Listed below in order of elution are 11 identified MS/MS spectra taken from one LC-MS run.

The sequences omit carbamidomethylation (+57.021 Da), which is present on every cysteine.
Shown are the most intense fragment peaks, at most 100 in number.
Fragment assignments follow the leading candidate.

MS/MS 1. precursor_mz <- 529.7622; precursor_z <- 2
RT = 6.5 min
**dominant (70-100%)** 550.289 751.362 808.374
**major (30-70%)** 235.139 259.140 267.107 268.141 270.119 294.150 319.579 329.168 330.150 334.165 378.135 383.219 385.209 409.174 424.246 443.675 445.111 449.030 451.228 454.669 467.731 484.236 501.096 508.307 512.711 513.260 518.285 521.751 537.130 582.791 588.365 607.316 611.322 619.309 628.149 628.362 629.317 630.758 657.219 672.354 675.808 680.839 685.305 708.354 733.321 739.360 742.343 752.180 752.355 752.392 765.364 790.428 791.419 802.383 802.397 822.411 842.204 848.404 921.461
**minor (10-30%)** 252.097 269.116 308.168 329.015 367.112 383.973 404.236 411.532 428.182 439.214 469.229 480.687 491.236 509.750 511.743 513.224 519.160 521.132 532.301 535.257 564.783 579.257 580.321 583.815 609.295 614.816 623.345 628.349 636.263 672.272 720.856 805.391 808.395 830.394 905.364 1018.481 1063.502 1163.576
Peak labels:
y6: 751.362
y7: 808.395
y8: 921.461
b3: 308.168
b5: 550.289
b7: 752.392
y4-H2O: 491.236
Matches:
* HLGLETTCK | 90%
Bond coverage: 5 of 8
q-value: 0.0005
Observed mass: 1057.510 Da

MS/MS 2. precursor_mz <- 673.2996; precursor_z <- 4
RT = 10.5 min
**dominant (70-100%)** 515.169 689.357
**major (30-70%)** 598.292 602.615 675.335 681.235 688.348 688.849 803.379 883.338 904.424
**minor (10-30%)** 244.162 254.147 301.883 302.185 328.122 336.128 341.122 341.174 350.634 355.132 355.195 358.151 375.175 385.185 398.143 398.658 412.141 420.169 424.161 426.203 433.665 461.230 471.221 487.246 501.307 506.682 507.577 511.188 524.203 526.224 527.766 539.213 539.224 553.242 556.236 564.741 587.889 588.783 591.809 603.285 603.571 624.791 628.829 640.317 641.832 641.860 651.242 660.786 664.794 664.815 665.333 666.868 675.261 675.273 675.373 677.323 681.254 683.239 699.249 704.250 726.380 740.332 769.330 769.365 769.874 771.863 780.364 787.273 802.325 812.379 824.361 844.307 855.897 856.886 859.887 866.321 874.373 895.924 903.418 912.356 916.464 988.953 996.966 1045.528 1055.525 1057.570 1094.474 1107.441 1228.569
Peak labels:
y2: 244.162
y5: 598.292
y6: 726.380
y10^2: 591.809
y11^2: 640.317
y12^2: 688.849
y14^2: 812.379
y15^2: 855.897
y16^2: 904.424
y16^3: 603.285
b3: 355.132
b4: 515.169
b6: 699.249
b8: 883.338
y14-H2O^2: 803.379
y16-NH3^2: 895.924
b6-H2O: 681.235
int. PPCPS: 539.224
y12^2 isotope: 689.357
Matches:
* CPPCPSPSPSSCPPKPCAKPCPPK | 90%
Bond coverage: 12 of 23
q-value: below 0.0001
Observed mass: 2689.169 Da

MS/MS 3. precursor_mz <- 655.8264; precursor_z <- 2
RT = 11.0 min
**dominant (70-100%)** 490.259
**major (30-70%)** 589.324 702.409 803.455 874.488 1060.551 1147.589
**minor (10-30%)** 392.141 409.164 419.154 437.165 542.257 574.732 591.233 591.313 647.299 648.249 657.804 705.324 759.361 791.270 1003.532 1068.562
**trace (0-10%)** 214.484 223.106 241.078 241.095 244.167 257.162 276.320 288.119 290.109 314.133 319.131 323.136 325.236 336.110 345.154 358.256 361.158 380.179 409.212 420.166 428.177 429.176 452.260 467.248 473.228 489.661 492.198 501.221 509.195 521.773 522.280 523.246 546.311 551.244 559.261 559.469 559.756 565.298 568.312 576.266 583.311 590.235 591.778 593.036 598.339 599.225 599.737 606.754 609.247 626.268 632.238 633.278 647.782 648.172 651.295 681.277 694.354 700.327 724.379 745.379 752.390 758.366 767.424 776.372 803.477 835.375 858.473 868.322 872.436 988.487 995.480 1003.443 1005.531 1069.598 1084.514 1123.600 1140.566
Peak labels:
y4: 490.259
y5: 589.324
y6: 702.409
y7: 803.455
y8: 874.488
y9: 1003.532
y10: 1060.551
y11: 1147.589
b4: 437.165
b6: 609.247
y4-NH3: 473.228
y10-H2O^2: 521.773
y11-H2O^2: 565.298
b3-H2O: 290.109
b4-H2O: 419.154
b6-H2O: 591.233
a2: 223.106
y10-H2O^2 isotope: 522.280
Matches:
* YSGEATLVSQQK | 99%
Bond coverage: 8 of 11
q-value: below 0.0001
Observed mass: 1309.638 Da

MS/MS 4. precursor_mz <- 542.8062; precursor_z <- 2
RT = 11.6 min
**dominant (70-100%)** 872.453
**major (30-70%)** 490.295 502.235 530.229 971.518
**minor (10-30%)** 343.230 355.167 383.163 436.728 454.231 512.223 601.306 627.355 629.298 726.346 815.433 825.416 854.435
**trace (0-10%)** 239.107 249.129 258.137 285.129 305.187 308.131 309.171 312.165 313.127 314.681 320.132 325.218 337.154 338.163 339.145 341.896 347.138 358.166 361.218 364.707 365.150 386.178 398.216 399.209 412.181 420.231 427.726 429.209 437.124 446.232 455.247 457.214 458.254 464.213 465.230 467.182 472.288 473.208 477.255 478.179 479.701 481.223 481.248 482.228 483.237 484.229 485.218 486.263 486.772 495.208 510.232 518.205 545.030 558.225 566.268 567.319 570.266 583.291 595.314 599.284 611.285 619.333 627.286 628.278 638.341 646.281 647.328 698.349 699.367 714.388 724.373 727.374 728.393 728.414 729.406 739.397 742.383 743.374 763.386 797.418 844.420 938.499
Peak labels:
y3: 343.230
y4: 490.295
y5: 627.355
y6: 728.414
y6^2: 364.707
y7: 815.433
y8: 872.453
y8^2: 436.728
y9: 971.518
y9^2: 486.263
b5: 458.254
b6: 595.314
b7: 742.383
b9: 938.499
y3-H2O: 325.218
y4-H2O: 472.288
y7-H2O: 797.418
y7-H2O^2: 399.209
y8-H2O: 854.435
y8-H2O^2: 427.726
y9-H2O^2: 477.255
b7-H2O: 724.373
a6: 567.319
a7: 714.388
int. GSTH: 383.163
int. THF: 386.178
int. STHF: 473.208
int. HFPV: 481.248
Matches:
* IVGSTHFPVK | 99%
Bond coverage: 8 of 9
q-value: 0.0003
Observed mass: 1083.598 Da

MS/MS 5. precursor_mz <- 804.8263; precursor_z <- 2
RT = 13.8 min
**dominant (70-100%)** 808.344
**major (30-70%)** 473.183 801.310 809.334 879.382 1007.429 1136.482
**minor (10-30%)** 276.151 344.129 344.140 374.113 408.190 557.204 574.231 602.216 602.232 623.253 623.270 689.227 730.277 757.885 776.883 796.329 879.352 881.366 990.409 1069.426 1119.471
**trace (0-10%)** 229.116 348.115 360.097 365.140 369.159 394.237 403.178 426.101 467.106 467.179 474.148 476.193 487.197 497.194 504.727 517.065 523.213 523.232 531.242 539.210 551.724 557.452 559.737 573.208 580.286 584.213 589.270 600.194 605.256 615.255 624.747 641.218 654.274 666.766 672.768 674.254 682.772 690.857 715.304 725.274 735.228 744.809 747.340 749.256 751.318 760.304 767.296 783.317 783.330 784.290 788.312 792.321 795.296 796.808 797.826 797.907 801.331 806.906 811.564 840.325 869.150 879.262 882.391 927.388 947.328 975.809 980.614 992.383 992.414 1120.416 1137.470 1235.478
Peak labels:
y2: 276.151
y5: 623.270
y6: 751.318
y7: 808.344
y8: 879.382
y9: 1007.429
y10: 1136.482
b2: 229.116
b3: 344.140
b4: 473.183
b5: 602.232
b6: 730.277
b7: 801.331
y5-H2O: 605.256
y9-NH3: 990.409
y10-NH3: 1119.471
y10-H2O^2: 559.737
y11-NH3^2: 624.747
b5-H2O: 584.213
b7-H2O: 783.317
b7-NH3: 784.290
b8-H2O: 840.325
b10-H2O: 1069.426
a5: 574.231
p-NH3^2: 796.329
int. LDEE: 487.197
Matches:
* DLDEEQAGQTDMEK | 99%
Bond coverage: 9 of 13
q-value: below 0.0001
Observed mass: 1607.638 Da

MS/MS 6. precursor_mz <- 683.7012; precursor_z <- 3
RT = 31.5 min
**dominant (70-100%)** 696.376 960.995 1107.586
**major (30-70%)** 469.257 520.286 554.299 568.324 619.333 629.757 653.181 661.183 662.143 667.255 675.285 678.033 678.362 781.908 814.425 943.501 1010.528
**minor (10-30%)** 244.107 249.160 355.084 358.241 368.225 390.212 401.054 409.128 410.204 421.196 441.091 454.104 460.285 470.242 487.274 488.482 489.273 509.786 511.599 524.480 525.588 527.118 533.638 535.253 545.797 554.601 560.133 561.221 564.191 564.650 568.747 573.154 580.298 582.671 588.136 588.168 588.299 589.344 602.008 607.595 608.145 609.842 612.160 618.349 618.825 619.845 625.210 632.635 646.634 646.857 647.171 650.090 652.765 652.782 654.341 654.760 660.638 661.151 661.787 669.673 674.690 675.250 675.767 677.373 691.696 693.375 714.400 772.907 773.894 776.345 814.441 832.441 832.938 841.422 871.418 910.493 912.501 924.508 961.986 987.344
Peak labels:
y3: 469.257
y4: 568.324
y5: 696.376
y8: 1010.528
y9: 1107.586
y9^2: 554.299
y10^2: 618.349
y13^2: 781.908
y14^2: 832.441
y17^2: 960.995
b8: 814.425
b10^2: 520.286
b13^2: 677.373
y9-NH3^2: 545.797
y10-NH3^2: 609.842
y13-H2O^2: 772.907
b4-H2O: 368.225
b9-H2O: 924.508
b12-H2O^2: 618.825
b12-NH3^2: 619.333
p-NH3^3: 678.033
int. PTEKPT: 654.341
p-NH3^3 isotope: 678.362
y14^2 isotope: 832.938
Matches:
* KGSLTPTEKPTNVQVFFR | 99%
Bond coverage: 9 of 17
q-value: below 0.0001
Observed mass: 2048.082 Da

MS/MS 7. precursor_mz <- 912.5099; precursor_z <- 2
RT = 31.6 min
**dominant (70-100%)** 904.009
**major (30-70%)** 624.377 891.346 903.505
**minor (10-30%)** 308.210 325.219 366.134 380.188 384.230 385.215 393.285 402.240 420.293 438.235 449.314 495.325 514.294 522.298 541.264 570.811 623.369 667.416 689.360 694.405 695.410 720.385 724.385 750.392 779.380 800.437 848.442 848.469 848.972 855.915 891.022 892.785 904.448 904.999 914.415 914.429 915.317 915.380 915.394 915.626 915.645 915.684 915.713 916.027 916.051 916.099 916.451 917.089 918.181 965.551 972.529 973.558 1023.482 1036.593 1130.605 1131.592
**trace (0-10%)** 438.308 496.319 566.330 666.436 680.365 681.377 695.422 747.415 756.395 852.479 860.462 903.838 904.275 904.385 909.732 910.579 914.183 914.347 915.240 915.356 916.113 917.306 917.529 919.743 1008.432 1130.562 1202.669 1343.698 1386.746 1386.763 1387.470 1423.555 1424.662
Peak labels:
y4: 402.240
y7: 689.360
y10: 972.529
y12: 1130.605
y15: 1386.746
y16^2: 750.392
y18^2: 848.469
b3: 325.219
b4: 438.308
b5: 495.325
b7: 694.405
b9: 852.479
b10: 965.551
b11: 1036.593
y4-H2O: 384.230
y4-NH3: 385.215
b4-H2O: 420.293
p-H2O^2: 903.505
p-NH3^2: 904.009
Matches:
* KPVLGQAGTLAVGTEGGLR | 90%
Bond coverage: 10 of 18
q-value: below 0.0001
Observed mass: 1823.005 Da

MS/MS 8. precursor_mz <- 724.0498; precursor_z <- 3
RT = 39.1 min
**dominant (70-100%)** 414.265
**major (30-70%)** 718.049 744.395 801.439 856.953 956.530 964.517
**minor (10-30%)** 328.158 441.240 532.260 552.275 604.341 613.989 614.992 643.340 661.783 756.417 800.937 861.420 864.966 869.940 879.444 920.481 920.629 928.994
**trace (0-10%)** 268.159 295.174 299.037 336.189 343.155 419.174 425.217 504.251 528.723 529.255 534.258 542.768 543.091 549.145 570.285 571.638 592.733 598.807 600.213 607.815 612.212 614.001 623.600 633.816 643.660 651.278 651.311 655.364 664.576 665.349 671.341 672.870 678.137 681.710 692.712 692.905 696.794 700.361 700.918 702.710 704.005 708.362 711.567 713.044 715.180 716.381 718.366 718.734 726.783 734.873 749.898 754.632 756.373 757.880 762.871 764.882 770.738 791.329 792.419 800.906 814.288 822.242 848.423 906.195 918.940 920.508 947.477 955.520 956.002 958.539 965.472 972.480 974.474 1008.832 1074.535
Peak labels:
y4: 414.265
y7: 756.417
y9: 956.530
y14^2: 744.395
y15^2: 800.937
y16^2: 864.966
y17^2: 928.994
y18^2: 964.517
y18^3: 643.340
b5: 570.285
b11^2: 607.815
b14^2: 764.882
y15-NH3^2: 792.419
y17-NH3^2: 920.481
y18-NH3^2: 956.002
b5-H2O: 552.275
b6-H2O: 665.349
b11-H2O^2: 598.807
b14-NH3^2: 756.373
b16-H2O^2: 869.940
p-H2O^3: 718.049
int. AQQ: 328.158
int. NID: 343.155
int. GSHH: 419.174
int. LAQQ: 441.240
Matches:
* ELAQQIGSHHISLNIDPAVK | 90%
Bond coverage: 9 of 19
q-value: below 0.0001
Observed mass: 2169.128 Da

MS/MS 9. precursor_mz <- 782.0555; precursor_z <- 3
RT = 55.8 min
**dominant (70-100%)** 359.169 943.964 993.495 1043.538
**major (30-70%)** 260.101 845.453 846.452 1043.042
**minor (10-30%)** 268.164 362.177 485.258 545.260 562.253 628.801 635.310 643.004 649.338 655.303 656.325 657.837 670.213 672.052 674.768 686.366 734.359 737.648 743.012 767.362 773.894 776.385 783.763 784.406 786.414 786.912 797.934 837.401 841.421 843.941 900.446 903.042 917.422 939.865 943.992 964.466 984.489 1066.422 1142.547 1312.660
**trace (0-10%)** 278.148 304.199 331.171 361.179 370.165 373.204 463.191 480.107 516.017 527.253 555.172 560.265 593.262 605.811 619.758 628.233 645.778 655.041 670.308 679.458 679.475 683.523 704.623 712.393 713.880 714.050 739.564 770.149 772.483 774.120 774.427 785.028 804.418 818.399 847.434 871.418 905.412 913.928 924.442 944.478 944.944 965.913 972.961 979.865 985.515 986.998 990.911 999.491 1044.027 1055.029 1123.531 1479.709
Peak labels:
y5: 635.310
y7: 845.453
y10^2: 605.811
y11^2: 656.325
y13^2: 786.414
y15^2: 900.446
y16^2: 943.964
y17^2: 993.495
y18^2: 1043.042
b2: 260.101
b3: 359.169
b5: 545.260
y17-H2O^2: 984.489
b5-H2O: 527.253
a3: 331.171
p-NH3^3: 776.385
int. SNNF: 463.191
y13^2 isotope: 786.912
y7 isotope: 846.452
y18^2 isotope: 1043.538
Matches:
* VCVVSNNFITDIHPLQSCIK | 90%
Bond coverage: 9 of 19
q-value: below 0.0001
Observed mass: 2343.145 Da

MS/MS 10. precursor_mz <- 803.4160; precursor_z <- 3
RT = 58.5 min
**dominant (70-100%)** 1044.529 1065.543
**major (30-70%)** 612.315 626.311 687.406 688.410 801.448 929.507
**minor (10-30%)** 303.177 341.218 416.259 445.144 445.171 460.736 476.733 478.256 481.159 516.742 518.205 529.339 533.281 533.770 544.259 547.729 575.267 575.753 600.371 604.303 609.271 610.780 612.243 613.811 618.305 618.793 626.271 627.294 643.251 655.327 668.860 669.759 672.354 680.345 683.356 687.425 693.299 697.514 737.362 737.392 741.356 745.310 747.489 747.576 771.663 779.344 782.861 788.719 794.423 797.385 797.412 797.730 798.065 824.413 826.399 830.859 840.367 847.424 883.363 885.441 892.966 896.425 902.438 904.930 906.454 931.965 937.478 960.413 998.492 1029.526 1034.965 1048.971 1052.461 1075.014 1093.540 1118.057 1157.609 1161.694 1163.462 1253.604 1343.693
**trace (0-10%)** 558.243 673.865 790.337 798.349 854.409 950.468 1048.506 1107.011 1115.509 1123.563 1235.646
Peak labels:
y2: 303.177
y3: 416.259
y4: 529.339
y5: 600.371
y6: 687.406
y7: 801.448
y8: 929.507
y9: 1044.529
y10: 1157.609
y11: 1343.693
y11^2: 672.354
b3: 341.218
b6: 680.345
b7: 737.362
b8: 824.413
b9: 937.478
b10: 1065.543
b10^2: 533.281
b11^2: 626.311
b16^2: 904.930
b9-NH3^2: 460.736
b10-NH3: 1048.506
b16-NH3^2: 896.425
p-H2O^3: 797.412
p-NH3^3: 797.730
p-NH3^3 isotope: 798.065
Matches:
* ILNAHMGSLQWIDQNSALLQR | 99%
Bond coverage: 15 of 20
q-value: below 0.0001
Observed mass: 2407.226 Da

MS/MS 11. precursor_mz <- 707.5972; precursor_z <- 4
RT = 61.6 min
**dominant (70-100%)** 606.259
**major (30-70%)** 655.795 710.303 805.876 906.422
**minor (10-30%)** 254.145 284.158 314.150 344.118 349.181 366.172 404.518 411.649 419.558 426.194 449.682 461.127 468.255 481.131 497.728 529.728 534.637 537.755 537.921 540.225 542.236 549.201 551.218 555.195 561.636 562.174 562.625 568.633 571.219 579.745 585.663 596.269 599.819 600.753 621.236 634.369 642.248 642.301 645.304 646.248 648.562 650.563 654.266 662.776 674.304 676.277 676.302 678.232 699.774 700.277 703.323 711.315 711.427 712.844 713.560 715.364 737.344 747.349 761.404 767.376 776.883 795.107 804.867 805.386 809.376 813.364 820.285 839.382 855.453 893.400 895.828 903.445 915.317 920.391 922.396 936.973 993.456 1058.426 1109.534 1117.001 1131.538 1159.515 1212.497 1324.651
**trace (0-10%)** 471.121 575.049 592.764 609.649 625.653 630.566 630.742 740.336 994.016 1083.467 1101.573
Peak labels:
y5: 596.269
y6: 710.303
y7: 809.376
y8: 906.422
y9: 993.456
b3: 366.172
b8: 920.391
b9: 1083.467
b9^2: 542.236
b10^2: 606.259
b10^3: 404.518
b11^2: 655.795
b14^2: 804.867
y3-H2O: 349.181
b12-H2O^2: 703.323
b13-H2O^2: 767.376
int. SPV: 284.158
int. NDN: 344.118
int. PVND: 426.194
Matches:
* DHLHQTGMYQVIQGIISPVNDNYGK | 90%
Bond coverage: 11 of 24
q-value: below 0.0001
Observed mass: 2826.360 Da

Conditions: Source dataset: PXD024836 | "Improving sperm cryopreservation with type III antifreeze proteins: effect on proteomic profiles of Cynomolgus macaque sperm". Conditions of this sample: organism: Macaca fascicularis; material: sperm. The proteins had been digested by trypsin. Instrument: timsTOF Pro.